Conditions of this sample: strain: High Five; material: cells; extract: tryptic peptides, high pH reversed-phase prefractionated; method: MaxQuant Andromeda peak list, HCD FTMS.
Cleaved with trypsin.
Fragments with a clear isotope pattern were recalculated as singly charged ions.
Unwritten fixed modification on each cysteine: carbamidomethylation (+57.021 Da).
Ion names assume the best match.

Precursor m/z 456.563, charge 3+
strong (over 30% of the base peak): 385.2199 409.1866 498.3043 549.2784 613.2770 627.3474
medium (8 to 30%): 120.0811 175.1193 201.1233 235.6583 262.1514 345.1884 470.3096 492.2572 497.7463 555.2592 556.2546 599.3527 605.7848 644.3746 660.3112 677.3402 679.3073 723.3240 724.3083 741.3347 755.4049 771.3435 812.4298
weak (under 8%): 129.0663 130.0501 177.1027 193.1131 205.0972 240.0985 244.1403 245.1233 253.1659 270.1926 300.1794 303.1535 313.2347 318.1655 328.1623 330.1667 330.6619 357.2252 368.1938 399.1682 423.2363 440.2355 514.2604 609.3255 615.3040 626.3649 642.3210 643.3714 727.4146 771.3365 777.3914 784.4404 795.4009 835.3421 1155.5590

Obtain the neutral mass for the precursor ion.
First m/z − 1.00728, then × 3: 1366.667 Da.

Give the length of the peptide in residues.
11 residues in total.

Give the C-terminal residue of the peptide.
Arginine [R].

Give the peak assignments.
175.1193	y(1)
262.1514	y(2)
409.1866	y(3)
205.0972	y(3)(2+)
556.2546	y(4)
613.2770	y(5)
741.3347	y(6)
270.1926	b(2)
385.2199	b(3)
193.1131	b(3)(2+)
498.3043	b(4)
627.3474	b(5)
755.4049	b(6)
812.4298	b(7)
244.1403	y(2)-H2O
245.1233	y(2)-NH3
345.1884	y(3)-CH4SO
492.2572	y(4)-CH4SO
549.2784	y(5)-CH4SO
677.3402	y(6)-CH4SO
723.3240	y(6)-H2O
724.3083	y(6)-NH3
253.1659	b(2)-NH3
368.1938	b(3)-NH3
795.4009	b(7)-NH3
357.2252	a(3)
470.3096	a(4)
599.3527	a(5)
727.4146	a(6)
514.2604	internal-RDLE
120.0811	immonium F

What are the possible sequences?
LRDLEQGFM[+15.9949]SR
Probability correct: 0.99

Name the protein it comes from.
Dynamin (LOC118263130, A0A9R0CVM1, Spodoptera frugiperda), residues 572 to 582 (other genes whose proteins hold it: 2).

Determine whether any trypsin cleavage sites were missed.
1 (after R2).